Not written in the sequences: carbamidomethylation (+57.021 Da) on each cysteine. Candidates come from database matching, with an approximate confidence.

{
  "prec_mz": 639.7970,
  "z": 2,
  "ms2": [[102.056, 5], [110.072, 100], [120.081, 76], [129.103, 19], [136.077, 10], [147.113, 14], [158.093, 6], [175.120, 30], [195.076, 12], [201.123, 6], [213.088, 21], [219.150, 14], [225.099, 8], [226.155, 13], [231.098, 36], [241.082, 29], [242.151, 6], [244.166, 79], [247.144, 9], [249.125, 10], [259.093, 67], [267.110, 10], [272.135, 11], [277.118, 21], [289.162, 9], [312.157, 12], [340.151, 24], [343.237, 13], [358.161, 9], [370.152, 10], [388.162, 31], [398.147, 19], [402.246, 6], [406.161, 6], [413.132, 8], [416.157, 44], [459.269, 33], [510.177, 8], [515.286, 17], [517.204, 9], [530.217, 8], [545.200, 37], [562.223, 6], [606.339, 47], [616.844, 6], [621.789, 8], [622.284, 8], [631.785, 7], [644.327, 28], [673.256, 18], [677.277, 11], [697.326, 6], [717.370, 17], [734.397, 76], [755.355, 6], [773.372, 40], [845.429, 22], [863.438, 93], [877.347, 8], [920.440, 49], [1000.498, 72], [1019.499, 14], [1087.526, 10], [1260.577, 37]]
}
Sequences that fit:
#1 [+27.9949]-YSHEQFGLNR (prob. 0.90)
Mods: formylation on the N-terminus
Molecular formula: C56H79N17O18
Monoisotopic mass: 1277.5789 Da
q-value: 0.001
Protein: Transketolase (SMACR_04018, A0A8S8ZPE7)
Residues: 627-636
Organism: Sordaria macrospora
Measured neutral mass: 1277.579 Da
Stretches of unproven order: none
Interpreted peaks:
mz,ion
110.072,imm H
863.438,y7
734.397,y6
120.081,imm F
1000.498,y8
606.339,y5
416.157,b3
545.200,b4
459.269,y4
388.162,a3
175.120,y1
845.429,y7-H2O
398.147,b3-H2O
673.256,b5
717.370,y6-NH3
272.135,y2-NH3
267.110,internal-HE
136.077,imm Y
1087.526,y9
517.204,a4
289.162,y2
877.347,b7
225.099,internal-SH
402.246,y3
158.093,y1-NH3
102.056,imm E

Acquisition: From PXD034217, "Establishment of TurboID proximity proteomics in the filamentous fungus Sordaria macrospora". Source species: Sordaria macrospora. Conditions of this sample: material: mycelium; medium: Sordaria Westergaard's medium with 50 nM biotin and 40 mg/L arginine; time: 4 days growth; treatment: biotin boost 10 µM, 30 min; extract: biotin affinity purification (Strep-Tactin). Digest: trypsin. MS used: Q Exactive HF. These are deconvoluted peaks, so an ion of higher charge, the precursor included, can appear at its 1+ m/z.